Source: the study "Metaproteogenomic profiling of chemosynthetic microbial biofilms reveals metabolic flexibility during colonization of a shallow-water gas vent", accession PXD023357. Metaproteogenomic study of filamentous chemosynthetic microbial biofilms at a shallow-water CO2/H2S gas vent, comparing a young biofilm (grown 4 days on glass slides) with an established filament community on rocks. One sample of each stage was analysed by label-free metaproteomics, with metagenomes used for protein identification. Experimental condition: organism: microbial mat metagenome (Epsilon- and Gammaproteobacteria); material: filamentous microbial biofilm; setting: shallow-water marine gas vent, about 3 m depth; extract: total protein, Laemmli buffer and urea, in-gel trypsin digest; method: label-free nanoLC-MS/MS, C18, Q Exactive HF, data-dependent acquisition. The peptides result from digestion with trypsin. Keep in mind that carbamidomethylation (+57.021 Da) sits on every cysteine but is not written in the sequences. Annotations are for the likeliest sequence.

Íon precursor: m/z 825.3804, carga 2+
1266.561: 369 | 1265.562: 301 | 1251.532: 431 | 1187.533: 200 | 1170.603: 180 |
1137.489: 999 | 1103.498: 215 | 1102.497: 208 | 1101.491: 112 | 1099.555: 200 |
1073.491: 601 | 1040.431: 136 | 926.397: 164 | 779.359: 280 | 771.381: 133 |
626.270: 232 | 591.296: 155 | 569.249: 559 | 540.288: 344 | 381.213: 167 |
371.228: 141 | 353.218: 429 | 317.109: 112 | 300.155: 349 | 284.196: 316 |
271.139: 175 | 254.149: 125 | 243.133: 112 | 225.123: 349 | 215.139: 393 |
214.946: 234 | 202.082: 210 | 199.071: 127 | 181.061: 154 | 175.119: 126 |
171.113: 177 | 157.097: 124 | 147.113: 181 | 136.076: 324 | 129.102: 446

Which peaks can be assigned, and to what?
147.11 -> y1 +K; 591.30 -> y5; 779.36 -> y7 +GM; 926.40 -> y8 +M(ox); 1040.43 -> y9 +N; 1137.49 -> y10 +P; 569.25 -> y10^2; 1251.53 -> y11 +N; 626.27 -> y11^2; 243.13 -> b2 +EL; 300.16 -> b3 +G; 129.10 -> y1-H2O; 371.23 -> y3-H2O; 1073.49 -> y10-CH4SO; 1187.53 -> y11-CH4SO; 225.12 -> b2-H2O; 381.21 -> b4-H2O; 215.14 -> a2; 157.10 -> int GV; 171.11 -> int LG; 271.14 -> int GVN

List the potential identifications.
{"ELGVNPNM(ox)GMSDLEK": "very likely, 95%"}

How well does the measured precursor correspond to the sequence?
Calculated m/z: 825.3791; error: +1.6 ppm.